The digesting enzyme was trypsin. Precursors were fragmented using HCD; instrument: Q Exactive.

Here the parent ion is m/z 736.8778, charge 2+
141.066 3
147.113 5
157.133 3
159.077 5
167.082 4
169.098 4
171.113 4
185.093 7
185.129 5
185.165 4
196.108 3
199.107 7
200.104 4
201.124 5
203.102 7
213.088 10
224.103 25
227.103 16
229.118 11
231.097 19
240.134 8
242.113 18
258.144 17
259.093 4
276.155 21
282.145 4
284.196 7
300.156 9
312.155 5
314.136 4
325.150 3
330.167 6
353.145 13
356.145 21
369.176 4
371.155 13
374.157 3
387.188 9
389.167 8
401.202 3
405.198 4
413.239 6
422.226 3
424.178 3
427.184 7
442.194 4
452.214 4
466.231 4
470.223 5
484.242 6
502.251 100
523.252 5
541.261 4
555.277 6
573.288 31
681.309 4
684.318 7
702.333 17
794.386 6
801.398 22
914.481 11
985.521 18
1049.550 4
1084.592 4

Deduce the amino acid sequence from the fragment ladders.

Precursor at m/z 736.8778 and 2+, hence neutral mass 1471.741 Da.

y ions: C-terminus first, starting mass water plus a proton (19.018):
y1 147.113: +128.095 = K
y2 276.155: +129.042 = E
y3 405.198: +129.043 = E
y4 502.251: +97.053 = P
y5 573.288: +71.037 = A
y6 702.333: +129.045 = E
y7 801.398: +99.065 = V
y8 914.481: +113.083 = L/I
y9 985.521: +71.040 = A
y10 1084.592: +99.071 = V
Whole peptide (MH+) minus the last y ion: 388.16 = a gap that this step does not resolve

b series, read from the N-terminus, starting from a proton (1.007):
b2 159.077: +158.070 = maybe A + S, or G + T; order not shown
b4 389.167: +230.090 = maybe E + T, or M + V; order not shown

Together the steps give <gap 158.070><gap 230.090>VALVEAPEEK, with each open stretch written as its mass. Read L as L or I.

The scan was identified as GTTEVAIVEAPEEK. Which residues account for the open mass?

GT weighs 158.069, for the gap of 158.070.
TE weighs 230.090, for the gap of 230.090.
Calculated mass 1471.741 Da; observed 1471.741 Da.

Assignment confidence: firm, 99%
Assignments:
mz,ion
141.07,b2-H2O
147.11,y1
157.13,int AI-CO
159.08,b2
169.10,int AP
171.11,int VA
185.09,int TT-H2O
185.13,int AI
199.11,int PE-CO
201.12,int EV-CO
203.10,int TT
213.09,int TE-H2O
227.10,int PE
229.12,int EV
231.10,int TE
242.11,b3-H2O
258.14,y2-H2O
259.09,int EE
276.16,y2
282.15,int EVA-H2O
284.20,int VAI
300.16,int EVA
312.16,int TEV-H2O
330.17,int TEV
356.15,int PEE
371.16,b4-H2O
387.19,y3-H2O
389.17,b4
401.20,y7^2
405.20,y3
413.24,int EVAI
427.18,int EAPE
470.22,b5-H2O
484.24,y4-H2O
502.25,y4
541.26,b6-H2O
555.28,y5-H2O
573.29,y5
684.32,y6-H2O
702.33,y6
801.40,y7
914.48,y8
985.52,y9
1084.59,y10